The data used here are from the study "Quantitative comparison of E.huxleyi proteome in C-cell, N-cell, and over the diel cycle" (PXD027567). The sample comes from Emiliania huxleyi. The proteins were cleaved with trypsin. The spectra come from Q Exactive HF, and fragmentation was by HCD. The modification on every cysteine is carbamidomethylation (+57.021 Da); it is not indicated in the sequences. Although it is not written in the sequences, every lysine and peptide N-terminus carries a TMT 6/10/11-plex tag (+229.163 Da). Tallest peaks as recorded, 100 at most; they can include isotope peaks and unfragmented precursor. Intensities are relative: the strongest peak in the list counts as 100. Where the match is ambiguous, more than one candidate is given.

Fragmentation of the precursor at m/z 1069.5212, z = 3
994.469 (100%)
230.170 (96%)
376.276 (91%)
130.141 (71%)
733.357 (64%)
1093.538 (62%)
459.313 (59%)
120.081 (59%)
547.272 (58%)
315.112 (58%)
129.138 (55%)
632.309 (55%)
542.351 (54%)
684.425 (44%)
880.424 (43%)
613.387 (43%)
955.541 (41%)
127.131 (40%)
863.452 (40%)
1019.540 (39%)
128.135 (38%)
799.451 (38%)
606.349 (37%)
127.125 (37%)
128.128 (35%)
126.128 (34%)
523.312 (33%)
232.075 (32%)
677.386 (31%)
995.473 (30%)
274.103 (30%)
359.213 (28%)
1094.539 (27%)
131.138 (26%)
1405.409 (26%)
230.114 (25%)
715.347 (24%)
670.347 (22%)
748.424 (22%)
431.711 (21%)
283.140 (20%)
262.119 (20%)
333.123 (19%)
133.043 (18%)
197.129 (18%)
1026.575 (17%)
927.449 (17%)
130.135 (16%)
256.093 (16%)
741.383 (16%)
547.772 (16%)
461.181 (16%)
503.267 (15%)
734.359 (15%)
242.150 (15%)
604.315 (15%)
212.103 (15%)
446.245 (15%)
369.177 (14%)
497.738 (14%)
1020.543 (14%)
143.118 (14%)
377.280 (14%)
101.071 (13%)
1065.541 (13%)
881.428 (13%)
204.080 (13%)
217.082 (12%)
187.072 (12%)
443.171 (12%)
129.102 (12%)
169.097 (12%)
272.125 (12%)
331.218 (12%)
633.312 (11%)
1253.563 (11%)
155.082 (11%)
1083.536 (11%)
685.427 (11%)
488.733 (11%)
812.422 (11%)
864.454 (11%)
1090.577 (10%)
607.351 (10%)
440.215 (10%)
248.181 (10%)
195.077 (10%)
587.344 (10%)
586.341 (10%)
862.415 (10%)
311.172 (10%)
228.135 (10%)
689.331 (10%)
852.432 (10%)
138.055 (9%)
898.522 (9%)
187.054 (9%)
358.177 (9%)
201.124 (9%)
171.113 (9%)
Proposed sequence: ESGETFNVCATQLSEGLAGVDAAM(+15.99)M(+15.99)K (0.99)
Modifications: oxidation on M24 and oxidation on M25
Chemical formula: C128[13C]8H222N32[15N]2O48S3
Calculated monoisotopic mass: 3205.5347 Da
Matched intensity: 70%
From protein: Triosephosphate isomerase (TIM, R1CNI7)
Location: 136-161
Taxon: Emiliania huxleyi
Precursor neutral mass: 3205.542 Da
Stretches of unproven order: A10-A18, G19-V20
Peak labels:
994.469  b7
230.170  whole tag
376.276  y1
130.141  reporter ion
733.357  b5
1093.538  b8
459.313  y2-CH4SO
120.081  imm F
315.112  int CAT-H2O
129.138  reporter ion
632.309  b4
880.424  b6
127.131  reporter ion
863.452  y6-CH4SO
1019.540  y8-CH4SO
128.135  reporter ion
606.349  y3-CH4SO
127.125  reporter ion
128.128  reporter ion
126.128  reporter ion
523.312  y2
677.386  y4-CH4SO
995.473  b7 iso1
274.103  int SGE
359.213  b1
1094.539  b8 iso1
131.138  reporter ion
715.347  b5-H2O
670.347  y3
748.424  y5-CH4SO
333.123  int CAT
133.043  imm C(cam)
927.449  y6
130.135  reporter ion
256.093  int SGE-H2O
741.383  y4
461.181  int CATQ
503.267  b3
734.359  b5 iso1
242.150  int GLA
604.315  a4
446.245  b2
1020.543  y8-CH4SO iso1
377.280  y1 iso1
101.071  imm Q
1065.541  a8
881.428  b6 iso1
272.125  int GVD
331.218  a1
633.312  b4 iso1
1253.563  b9
1083.536  y8
812.422  y5
864.454  y6-CH4SO iso1
1090.577  y9-CH4SO
607.351  y3-CH4SO iso1
862.415  b6-H2O
228.135  int AGV
852.432  a6